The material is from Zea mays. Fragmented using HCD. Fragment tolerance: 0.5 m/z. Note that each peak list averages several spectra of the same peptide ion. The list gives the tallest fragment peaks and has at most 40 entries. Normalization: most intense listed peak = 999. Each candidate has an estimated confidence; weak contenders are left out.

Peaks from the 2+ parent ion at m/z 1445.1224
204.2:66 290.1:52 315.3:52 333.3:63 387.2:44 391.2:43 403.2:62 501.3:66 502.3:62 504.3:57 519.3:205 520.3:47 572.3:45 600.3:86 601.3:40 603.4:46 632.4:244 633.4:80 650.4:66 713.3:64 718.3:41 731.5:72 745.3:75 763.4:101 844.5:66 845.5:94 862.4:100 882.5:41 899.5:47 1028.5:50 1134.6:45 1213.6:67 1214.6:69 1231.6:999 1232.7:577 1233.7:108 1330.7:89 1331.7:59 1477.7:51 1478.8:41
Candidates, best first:
- GSDTC(cam)ELVFENC(cam)FVPC(cam)ENVLGEEGK: firm, 99%
Molecular formula: C121H185N31O45S3; Calculated mass: 2888.2303 Da; Order not fixed by the main ion series: G1-E6, F9-C12, C16-E17, G21-E22, G24-K25
Fragment matches: 204.2 y2, 315.3 y3-H2O, 333.3 y3, 501.3 y5-H2O, 519.3 y5, 520.3 y5 isotope, 632.4 y6, 633.4 y6 isotope, 650.4 b6, 731.5 y7, 745.3 b7-H2O, 763.4 b7, 844.5 b8-H2O, 845.5 y8, 862.4 b8, 1134.6 y10, 1213.6 y11-H2O, 1214.6 y11-NH3, 1231.6 y11, 1232.7 y11 isotope, 1330.7 y12, 1331.7 y12 isotope, 1477.7 y13, 1478.8 y13 isotope